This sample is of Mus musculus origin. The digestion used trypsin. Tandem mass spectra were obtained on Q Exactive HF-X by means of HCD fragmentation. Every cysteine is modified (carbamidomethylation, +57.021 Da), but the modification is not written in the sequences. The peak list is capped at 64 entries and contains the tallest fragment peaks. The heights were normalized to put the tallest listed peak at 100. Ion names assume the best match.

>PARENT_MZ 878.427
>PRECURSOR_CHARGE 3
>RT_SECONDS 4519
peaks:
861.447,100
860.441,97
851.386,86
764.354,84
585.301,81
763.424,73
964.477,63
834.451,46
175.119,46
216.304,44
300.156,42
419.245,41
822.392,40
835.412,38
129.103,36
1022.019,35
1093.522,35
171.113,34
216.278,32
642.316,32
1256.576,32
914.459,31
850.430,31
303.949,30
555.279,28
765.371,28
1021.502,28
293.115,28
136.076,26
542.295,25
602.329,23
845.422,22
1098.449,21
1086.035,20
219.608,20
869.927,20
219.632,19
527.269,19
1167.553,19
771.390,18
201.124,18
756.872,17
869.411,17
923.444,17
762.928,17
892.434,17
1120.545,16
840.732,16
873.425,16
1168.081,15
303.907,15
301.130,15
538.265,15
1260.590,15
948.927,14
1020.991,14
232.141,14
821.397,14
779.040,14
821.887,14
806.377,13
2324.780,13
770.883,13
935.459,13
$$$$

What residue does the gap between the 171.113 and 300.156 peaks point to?
The residue matching the gap of 129.043 is glutamate (E), residue mass 129.043.

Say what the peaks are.
175.119 → y1 +R
538.265 → y4 +AYE
764.354 → y6 +PE
851.386 → y7 +S
964.477 → y8 +I
1093.522 → y9 +E
1256.576 → y10 +Y
914.459 → y15²⁺
1086.035 → y18²⁺ +EDV
1167.553 → y19²⁺ +Y
1260.590 → y21²⁺ +GE
840.732 → y21³⁺
171.113 → b2 +LG
300.156 → b3 +E
1021.502 → b9
1120.545 → b10 +V
770.883 → b13²⁺ +EKY
835.412 → b14²⁺ +E
935.459 → b16²⁺ +IS
136.076 → imm Y
771.390 → b13²⁺ iso1

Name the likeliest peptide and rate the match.
LGEYEDVSKVEKYEISPEAYER 99%